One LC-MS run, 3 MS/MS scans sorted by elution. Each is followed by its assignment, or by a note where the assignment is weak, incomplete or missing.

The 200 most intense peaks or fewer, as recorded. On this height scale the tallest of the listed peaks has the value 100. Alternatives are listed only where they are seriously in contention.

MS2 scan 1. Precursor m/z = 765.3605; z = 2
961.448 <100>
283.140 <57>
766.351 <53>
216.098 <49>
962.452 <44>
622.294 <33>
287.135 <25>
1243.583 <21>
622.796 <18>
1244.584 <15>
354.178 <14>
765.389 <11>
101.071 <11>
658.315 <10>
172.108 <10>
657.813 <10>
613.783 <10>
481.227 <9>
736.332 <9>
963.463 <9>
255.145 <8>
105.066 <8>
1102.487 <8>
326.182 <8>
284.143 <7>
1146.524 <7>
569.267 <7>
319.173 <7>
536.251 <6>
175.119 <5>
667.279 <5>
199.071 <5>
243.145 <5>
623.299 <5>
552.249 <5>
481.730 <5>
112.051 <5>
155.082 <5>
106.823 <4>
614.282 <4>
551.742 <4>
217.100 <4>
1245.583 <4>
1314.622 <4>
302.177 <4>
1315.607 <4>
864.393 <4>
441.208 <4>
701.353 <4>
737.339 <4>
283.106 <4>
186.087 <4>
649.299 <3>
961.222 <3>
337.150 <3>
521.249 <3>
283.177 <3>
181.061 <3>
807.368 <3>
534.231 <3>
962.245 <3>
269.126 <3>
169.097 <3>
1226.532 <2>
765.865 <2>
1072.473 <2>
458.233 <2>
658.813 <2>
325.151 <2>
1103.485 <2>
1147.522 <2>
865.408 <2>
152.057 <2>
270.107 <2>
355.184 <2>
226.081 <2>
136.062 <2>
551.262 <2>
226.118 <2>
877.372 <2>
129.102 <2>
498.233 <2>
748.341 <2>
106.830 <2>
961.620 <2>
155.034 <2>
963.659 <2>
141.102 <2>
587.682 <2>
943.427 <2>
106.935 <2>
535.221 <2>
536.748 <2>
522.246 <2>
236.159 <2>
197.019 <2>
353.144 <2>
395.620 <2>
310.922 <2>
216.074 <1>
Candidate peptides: {"SQAPGQPGASQW[Oxidation]GSR": 0.90}
Elemental formula: C63H96N22O23
Matched intensity: 72%
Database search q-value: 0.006
Interpreted peaks:
101.071 → imm. Q
141.102 → int(AP-CO)
155.082 → int(PG)
169.097 → int(AP)
175.119 → y1
186.087 → int(GQ)
199.071 → b2-NH3
216.098 → b2
217.100 → b2 isotope
226.118 → int(QP)
269.126 → b3-H2O
270.107 → b3-NH3
283.140 → int(PGQ)
284.143 → int(PGQ) isotope
287.135 → b3
319.173 → y3
354.178 → int(QAPG)
355.184 → int(QAPG) isotope
441.208 → b5
481.227 → y9 2+
481.730 → y9 2+ isotope
521.249 → y4
536.251 → y10-H2O 2+
536.748 → y10-H2O 2+ isotope
551.262 → b6-H2O
569.267 → b6
613.783 → y12-NH3 2+
614.282 → y12-NH3 2+ isotope
622.294 → y12 2+
622.796 → y12 2+ isotope
623.299 → y12 2+ 2nd isotope
649.299 → y5
657.813 → y13 2+
658.315 → y13 2+ isotope
658.813 → y13 2+ 2nd isotope
736.332 → y6
737.339 → y6 isotope
807.368 → y7
864.393 → y8
943.427 → y9-H2O
961.448 → y9
962.452 → y9 isotope
963.463 → y9 2nd isotope
1072.473 → y10-NH3
1146.524 → y11
1147.522 → y11 isotope
1243.583 → y12
1244.584 → y12 isotope
1245.583 → y12 2nd isotope
1314.622 → y13

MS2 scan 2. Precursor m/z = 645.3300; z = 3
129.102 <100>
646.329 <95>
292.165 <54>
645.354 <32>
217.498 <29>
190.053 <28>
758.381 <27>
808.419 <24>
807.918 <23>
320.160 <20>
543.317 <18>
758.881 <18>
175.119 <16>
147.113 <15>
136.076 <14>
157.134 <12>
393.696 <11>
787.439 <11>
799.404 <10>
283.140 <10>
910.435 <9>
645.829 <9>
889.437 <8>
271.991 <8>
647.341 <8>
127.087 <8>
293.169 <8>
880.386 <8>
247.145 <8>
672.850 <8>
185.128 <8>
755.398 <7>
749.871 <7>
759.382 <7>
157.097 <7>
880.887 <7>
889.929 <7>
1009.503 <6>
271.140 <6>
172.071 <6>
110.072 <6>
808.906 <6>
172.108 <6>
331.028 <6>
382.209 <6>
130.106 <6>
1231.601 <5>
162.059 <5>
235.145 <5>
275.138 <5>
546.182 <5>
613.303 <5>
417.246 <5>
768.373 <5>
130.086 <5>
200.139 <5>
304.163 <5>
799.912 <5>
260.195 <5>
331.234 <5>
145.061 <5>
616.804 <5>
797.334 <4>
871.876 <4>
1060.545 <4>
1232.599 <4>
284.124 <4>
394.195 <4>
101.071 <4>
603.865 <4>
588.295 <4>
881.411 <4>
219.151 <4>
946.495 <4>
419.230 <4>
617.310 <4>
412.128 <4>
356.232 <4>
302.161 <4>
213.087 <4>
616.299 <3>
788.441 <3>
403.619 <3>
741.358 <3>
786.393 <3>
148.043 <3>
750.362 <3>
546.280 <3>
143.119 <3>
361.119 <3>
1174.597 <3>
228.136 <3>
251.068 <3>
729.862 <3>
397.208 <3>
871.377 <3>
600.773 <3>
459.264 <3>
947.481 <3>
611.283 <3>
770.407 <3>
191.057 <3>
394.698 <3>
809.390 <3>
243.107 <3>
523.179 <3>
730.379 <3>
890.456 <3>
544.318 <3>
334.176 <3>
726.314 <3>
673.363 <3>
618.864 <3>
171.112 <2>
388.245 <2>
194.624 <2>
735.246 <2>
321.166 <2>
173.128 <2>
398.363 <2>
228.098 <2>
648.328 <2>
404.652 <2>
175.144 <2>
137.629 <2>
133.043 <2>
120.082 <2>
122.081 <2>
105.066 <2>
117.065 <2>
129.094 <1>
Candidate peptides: {"[Carbamidomethyl]-VYVGNLGNNGNKTELER": 0.85, "another sequence or form": 0.15}
Elemental formula: C81H132N26O29
Matched intensity: 44%
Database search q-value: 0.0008
Interpreted peaks:
129.102 → a1
130.106 → a1 isotope
136.076 → imm. Y
143.119 → int(LG-CO)
157.097 → b1
171.112 → int(LG)
172.071 → int(GN)
175.119 → y1
200.139 → int(NL-CO)
228.136 → int(NL)
271.140 → int(VGN)
292.165 → a2
293.169 → a2 isotope
304.163 → y2
320.160 → b2
321.166 → b2 isotope
417.246 → y3
419.230 → b3
546.280 → y4
616.299 → y11 2+
616.804 → y11 2+ isotope
617.310 → y11 2+ 2nd isotope
647.341 → y5
672.850 → y12 2+
729.862 → y13 2+
749.871 → y14-NH3 2+
750.362 → b14-H2O 2+
758.381 → y14 2+
758.881 → y14 2+ isotope
759.382 → y14 2+ 2nd isotope
799.404 → y15-NH3 2+
799.912 → y15-NH3 2+ isotope
807.918 → y15 2+
808.419 → y15 2+ isotope
889.437 → y16 2+
946.495 → y8
1060.545 → y9
1174.597 → y10
1231.601 → y11
1232.599 → y11 isotope

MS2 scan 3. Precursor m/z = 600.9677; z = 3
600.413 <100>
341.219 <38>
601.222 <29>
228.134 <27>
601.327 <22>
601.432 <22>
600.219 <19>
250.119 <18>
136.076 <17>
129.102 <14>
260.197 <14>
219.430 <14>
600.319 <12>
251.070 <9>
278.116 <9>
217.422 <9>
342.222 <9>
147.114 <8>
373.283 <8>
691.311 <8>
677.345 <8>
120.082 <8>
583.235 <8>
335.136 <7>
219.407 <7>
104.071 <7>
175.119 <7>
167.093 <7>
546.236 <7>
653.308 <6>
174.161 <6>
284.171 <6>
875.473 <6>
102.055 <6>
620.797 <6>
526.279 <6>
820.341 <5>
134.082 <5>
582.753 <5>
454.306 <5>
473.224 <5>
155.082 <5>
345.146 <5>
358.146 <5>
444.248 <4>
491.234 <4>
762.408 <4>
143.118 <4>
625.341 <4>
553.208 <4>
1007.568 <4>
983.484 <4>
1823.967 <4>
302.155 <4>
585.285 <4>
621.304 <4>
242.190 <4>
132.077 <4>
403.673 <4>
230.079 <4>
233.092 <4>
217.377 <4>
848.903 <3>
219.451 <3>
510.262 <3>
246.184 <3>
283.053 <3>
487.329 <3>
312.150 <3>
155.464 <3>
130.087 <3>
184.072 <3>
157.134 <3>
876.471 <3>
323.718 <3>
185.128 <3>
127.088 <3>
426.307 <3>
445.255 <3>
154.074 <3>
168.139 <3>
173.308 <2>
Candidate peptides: {"NYGILADATEQVGQH[Carbamidomethyl]K": 0.35, "another sequence or form": 0.65}
Interpreted peaks:
102.055 → imm. E
129.102 → y1-H2O
130.087 → y1-NH3
136.076 → imm. Y
147.114 → y1
250.119 → a2
278.116 → b2
335.136 → b3
526.279 → y4
585.285 → y10 2+
620.797 → y11 2+
621.304 → y11 2+ isotope
625.341 → y5
677.345 → y12 2+
762.408 → y14 2+
983.484 → y8

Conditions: The material is from Homo sapiens. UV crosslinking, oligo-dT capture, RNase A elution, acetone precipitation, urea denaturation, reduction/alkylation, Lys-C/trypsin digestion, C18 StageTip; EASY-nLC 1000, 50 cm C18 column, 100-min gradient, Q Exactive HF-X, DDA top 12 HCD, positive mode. The sample: material: induced regulatory CD4+ T cells; treatment: UV crosslinking; extract: oligo-dT RNA interactome capture eluate, RNase treated. The proteins were cleaved with trypsin. For these spectra the fragmentation method was HCD.